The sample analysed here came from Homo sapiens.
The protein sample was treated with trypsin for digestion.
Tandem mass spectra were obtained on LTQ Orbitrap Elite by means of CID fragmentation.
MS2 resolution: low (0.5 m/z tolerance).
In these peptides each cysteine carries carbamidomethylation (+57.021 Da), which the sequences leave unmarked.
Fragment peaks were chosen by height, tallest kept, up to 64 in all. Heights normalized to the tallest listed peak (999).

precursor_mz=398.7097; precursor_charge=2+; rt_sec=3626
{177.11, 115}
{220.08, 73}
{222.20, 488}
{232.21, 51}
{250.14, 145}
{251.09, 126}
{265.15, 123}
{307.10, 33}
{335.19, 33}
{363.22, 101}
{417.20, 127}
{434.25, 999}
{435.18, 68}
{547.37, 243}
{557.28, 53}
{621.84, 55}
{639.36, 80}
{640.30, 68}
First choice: QPHASTR (confidence 70%)
Observed mass: 795.405 Da
What each peak is: [(434.25, "y4+"), (335.19, "a3+"), (363.22, "y3+ or b3+"), (417.20, "b4-NH3+ or y4-NH3+"), (435.18, "y4+ isotope")]